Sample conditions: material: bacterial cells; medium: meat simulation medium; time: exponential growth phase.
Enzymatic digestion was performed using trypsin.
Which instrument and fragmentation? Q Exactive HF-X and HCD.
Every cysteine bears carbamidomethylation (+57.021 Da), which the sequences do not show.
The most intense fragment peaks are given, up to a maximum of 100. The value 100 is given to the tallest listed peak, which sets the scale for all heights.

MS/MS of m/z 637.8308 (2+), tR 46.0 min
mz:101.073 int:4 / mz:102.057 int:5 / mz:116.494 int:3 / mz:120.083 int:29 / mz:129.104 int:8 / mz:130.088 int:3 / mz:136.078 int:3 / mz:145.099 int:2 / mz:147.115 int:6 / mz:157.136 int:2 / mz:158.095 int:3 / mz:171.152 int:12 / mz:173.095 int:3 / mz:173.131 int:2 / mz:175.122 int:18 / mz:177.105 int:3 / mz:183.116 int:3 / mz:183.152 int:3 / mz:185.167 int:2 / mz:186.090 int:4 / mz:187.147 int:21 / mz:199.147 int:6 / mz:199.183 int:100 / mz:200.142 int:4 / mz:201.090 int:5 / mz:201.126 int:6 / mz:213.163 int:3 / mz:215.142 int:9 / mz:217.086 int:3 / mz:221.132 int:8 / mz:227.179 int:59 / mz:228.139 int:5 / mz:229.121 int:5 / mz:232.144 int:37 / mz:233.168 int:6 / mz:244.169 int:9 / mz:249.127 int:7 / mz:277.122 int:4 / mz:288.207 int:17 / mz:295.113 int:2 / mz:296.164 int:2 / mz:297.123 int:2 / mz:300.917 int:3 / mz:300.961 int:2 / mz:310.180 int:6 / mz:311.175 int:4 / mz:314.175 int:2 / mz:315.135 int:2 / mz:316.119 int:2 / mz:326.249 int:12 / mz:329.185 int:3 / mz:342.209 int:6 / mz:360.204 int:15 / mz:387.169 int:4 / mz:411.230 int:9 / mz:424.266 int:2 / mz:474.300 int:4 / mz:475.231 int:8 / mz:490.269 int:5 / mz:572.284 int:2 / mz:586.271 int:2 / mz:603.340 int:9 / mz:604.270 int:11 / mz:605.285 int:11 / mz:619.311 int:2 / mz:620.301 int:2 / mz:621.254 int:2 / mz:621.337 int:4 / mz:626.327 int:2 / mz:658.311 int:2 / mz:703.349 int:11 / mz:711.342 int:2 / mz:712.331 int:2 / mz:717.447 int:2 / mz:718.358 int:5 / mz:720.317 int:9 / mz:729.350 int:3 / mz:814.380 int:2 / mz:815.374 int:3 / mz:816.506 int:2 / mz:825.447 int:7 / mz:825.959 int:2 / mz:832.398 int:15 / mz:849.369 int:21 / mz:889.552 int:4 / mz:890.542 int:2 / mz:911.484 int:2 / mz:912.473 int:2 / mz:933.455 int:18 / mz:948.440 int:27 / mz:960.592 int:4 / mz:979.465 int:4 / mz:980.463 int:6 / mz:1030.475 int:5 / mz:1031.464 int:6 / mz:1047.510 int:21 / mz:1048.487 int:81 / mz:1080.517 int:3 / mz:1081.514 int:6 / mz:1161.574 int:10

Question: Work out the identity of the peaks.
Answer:
175.122,y1 +R
288.207,y2 +I
603.340,y4 +EW
718.358,y5 +D
832.398,y6 +N
933.455,y7 +T
1048.487,y8 +D
1161.574,y9 +I
227.179,b2 +II
342.209,b3 +D
158.095,y1-NH3
815.374,y6-NH3
1030.475,y8-H2O
1031.464,y8-NH3
572.284,y9-H2O++
199.183,a2
102.057,imm(E)

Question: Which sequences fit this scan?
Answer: IIDTNDEWIR - 0.99
Looks chimeric with: TLEEGQAVTFEVEDGQR (3+, m/z 636.65): b2 215.142, y3 360.204, y4 475.231, b6 658.311, y6 703.349, b7 729.350, y8 979.465, y9 1080.517